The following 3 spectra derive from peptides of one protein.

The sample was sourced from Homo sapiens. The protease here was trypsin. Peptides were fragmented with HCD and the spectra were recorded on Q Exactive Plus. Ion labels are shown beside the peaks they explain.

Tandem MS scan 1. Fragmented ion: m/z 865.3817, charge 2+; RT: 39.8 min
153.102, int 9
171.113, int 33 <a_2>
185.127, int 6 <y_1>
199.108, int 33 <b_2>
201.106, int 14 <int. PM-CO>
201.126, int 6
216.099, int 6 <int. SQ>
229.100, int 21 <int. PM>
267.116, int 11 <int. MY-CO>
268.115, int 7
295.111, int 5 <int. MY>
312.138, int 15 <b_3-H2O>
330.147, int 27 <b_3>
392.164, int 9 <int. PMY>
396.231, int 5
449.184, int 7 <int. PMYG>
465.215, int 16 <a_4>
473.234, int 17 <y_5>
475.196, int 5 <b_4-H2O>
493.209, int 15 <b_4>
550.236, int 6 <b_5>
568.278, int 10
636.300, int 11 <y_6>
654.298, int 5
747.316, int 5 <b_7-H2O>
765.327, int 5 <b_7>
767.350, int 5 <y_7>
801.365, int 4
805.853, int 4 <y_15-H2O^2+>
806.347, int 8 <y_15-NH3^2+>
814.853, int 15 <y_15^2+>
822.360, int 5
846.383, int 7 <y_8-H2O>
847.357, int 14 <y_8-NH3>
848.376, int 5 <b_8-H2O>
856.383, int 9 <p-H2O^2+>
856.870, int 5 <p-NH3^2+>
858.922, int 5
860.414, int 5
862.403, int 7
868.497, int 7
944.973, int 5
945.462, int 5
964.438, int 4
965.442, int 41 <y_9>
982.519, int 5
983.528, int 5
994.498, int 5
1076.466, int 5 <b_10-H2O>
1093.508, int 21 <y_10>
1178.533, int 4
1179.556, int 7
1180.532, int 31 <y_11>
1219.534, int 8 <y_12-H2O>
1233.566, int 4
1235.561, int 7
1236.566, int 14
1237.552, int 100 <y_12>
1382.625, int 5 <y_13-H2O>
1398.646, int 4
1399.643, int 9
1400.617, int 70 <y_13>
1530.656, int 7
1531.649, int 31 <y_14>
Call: TPMYGSQTPMYGSGSR[Label:13C(6)15N(4)] 99%

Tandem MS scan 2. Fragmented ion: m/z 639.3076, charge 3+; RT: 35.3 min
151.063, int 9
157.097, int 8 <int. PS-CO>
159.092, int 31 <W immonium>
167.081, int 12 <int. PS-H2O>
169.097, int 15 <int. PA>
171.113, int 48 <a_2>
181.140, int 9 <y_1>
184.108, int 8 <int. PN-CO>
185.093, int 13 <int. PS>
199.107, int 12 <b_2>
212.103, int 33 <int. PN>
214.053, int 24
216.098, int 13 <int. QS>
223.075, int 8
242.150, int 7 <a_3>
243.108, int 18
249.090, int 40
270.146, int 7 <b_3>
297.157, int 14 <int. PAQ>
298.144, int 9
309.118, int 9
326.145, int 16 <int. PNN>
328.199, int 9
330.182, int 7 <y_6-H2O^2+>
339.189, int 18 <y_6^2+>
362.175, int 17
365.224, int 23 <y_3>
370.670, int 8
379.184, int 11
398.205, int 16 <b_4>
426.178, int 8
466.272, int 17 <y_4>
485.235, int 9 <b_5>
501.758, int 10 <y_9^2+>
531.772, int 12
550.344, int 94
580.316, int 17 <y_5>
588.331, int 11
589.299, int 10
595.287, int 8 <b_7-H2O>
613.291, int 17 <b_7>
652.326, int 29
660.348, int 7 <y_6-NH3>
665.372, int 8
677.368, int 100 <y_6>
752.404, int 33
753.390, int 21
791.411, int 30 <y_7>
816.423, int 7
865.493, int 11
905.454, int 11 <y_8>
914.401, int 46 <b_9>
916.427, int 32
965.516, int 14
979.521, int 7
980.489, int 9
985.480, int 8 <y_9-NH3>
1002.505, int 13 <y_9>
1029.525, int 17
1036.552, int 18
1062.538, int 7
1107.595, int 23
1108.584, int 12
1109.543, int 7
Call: TPAQSGAWDPNNPNTPSR[Label:13C(6)] 99%

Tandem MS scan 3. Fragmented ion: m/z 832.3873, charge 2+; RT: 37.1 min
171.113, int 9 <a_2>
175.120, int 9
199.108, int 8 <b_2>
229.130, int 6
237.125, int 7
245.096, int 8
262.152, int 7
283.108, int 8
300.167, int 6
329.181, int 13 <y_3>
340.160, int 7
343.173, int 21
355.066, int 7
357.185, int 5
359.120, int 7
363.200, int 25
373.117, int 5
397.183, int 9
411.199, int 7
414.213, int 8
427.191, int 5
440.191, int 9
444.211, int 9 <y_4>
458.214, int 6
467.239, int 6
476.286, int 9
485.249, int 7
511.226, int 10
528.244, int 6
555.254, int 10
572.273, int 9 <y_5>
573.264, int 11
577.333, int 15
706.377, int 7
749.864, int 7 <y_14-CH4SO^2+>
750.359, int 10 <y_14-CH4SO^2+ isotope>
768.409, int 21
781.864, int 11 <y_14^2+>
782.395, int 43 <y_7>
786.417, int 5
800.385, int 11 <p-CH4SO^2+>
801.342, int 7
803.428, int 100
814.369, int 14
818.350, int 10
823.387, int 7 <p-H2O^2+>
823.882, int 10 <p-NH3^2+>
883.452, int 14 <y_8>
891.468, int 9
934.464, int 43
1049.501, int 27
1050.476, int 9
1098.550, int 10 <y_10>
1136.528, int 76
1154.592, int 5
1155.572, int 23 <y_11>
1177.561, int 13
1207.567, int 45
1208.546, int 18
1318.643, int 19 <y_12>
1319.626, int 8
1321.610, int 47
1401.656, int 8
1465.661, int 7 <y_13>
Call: TPM[Oxidation]YGSQTPLQDGSR[Label:13C(6)15N(4)] 99%

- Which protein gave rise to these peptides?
  Transcription elongation factor SPT5 (SUPT5H, O00267).

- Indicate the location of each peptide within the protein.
  TPMYGSQTPMYGSGSR (768-783), TPMYGSQTPLQDGSR (784-798), TPAQSGAWDPNNPNTPSR (814-831).

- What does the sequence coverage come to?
  Residue count: 49 covered of 1087 total (5%).